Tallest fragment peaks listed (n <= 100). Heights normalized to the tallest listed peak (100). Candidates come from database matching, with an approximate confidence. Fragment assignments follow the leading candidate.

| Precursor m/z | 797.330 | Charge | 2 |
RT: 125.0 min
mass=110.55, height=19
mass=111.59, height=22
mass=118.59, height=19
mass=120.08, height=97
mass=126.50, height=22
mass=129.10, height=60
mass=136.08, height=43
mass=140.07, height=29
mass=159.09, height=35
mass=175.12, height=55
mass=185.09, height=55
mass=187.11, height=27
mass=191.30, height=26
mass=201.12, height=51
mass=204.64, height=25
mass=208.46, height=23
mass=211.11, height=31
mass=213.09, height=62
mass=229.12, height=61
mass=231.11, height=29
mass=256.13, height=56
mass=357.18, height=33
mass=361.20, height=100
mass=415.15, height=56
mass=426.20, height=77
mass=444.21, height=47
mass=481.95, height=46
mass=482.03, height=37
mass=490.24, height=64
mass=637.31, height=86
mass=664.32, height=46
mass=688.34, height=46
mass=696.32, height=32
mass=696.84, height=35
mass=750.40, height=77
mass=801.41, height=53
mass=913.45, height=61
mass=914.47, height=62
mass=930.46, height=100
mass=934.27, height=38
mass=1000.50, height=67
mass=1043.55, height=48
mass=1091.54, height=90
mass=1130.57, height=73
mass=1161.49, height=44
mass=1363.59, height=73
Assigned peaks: imm(F) = 120.08; imm(Y) = 136.08; imm(W) = 159.09; y1 = 175.12; b2-H2O = 213.09; y2 = 361.20; b4-H2O = 415.15; y3 = 490.24; y4 = 637.31; y5 = 750.40; y6 = 913.45; y7 = 1000.50; y8 = 1161.49
Call: ETSDC[+58.0055]SYLFEWR
Reliability: confident, 99%
Calculated monoisotopic mass: 1592.6453 Da; Matched intensity: 36%; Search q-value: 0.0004; Protein: Cation-independent mannose-6-phosphate receptor (IGF2R, P11717); Measured neutral mass: 1592.645 Da; Order not shown by the fragments: E1-D4

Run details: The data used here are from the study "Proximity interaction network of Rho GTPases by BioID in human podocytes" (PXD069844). Source species: Homo sapiens. Sample details: material: immortalized podocytes, streptavidin pulldown; treatment: BioID bait Cdc42; genotype: wild type. Digest: trypsin. The experiment used Orbitrap Fusion as its mass spectrometer.